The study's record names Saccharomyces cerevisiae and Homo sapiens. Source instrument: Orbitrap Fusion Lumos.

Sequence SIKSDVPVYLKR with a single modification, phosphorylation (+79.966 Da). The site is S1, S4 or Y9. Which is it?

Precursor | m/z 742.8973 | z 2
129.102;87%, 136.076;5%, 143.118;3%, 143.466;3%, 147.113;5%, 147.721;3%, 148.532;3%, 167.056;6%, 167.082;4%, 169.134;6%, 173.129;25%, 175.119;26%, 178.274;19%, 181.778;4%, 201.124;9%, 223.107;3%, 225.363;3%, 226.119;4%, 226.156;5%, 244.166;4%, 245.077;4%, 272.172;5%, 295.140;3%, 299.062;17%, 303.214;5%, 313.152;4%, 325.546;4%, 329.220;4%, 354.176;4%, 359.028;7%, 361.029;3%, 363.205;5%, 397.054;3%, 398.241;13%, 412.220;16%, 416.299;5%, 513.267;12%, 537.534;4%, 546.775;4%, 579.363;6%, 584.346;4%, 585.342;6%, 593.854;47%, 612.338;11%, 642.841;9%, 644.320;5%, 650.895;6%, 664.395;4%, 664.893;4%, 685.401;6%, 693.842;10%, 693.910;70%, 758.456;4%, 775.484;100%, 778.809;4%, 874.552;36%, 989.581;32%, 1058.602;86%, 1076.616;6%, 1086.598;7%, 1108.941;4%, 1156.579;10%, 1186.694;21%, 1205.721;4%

The site turns out to be S4: SIKS(ph)DVPVYLKR. The observation of b2 at 201.124, y10^2 at 642.841 and y9 at 1156.579 is consistent with S4 and inconsistent with S1. Ion evidence (y6 at 775.484, y7 at 874.552 and y8 at 989.581) fits S4, not Y9.

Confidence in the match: confident
Ion assignments: 175.119 [y1 +R]; 303.214 [y2 +K]; 416.299 [y3 +L]; 579.363 [y4 +Y]; 775.484 [y6 +PV]; 874.552 [y7 +V]; 989.581 [y8 +D]; 1156.579 [y9 +S(ph)]; 642.841 [y10^2 +K]; 201.124 [b2 +SI]; 329.220 [b3 +K]; 758.456 [y6-NH3]; 1058.602 [y9-H3PO4]; 1186.694 [y10-H3PO4]; 593.854 [y10-H3PO4^2]; 398.241 [b4-H3PO4]; 513.267 [b5-H3PO4]; 612.338 [b6-H3PO4]; 173.129 [a2]; 693.910 [precursor-H3PO4^2]; 136.076 [imm Y]